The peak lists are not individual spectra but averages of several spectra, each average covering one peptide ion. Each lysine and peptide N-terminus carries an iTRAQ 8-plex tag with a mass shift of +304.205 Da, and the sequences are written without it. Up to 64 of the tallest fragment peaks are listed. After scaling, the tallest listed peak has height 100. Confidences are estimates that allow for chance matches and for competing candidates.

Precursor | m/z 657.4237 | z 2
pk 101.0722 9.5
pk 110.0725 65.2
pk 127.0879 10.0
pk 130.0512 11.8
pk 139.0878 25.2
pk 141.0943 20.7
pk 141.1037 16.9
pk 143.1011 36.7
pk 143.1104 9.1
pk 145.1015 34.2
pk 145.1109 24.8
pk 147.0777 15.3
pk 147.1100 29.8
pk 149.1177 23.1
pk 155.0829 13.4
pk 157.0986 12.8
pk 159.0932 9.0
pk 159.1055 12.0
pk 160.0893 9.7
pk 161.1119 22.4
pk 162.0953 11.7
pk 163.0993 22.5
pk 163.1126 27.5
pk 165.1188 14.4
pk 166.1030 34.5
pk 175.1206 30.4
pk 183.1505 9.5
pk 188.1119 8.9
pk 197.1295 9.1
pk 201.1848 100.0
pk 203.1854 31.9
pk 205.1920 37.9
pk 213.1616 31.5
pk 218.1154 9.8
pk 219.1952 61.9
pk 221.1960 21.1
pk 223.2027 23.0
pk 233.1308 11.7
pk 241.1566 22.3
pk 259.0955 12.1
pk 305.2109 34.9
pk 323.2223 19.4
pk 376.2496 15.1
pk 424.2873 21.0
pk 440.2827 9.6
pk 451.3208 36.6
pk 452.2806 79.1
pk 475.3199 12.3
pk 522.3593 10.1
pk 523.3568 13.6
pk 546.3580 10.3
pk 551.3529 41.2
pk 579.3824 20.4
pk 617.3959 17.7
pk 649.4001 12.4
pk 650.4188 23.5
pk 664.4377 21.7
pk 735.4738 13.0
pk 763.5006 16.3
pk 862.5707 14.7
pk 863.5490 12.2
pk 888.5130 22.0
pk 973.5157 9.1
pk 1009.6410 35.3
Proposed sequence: FVLAGAK
Match probability: 0.99
Molecular formula: C48[13C]14H104N14[15N]2O14 | Theoretical neutral mass: 1312.8328 Da | Matched intensity: 24% | Bonds covered: 6 of 6 | Organism: Escherichia coli
Fragment assignments:
- cleaved tag, 305.2109
- a1, 424.2873
- y1, 451.3208
- b1, 452.2806
- y2, 522.3593
- a2, 523.3568
- b2, 551.3529
- y3, 579.3824
- y4, 650.4188
- b3, 664.4377
- b4, 735.4738
- y5, 763.5006
- y6, 862.5707

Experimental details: Sample origin: Escherichia coli. The peptide ions were fragmented by HCD.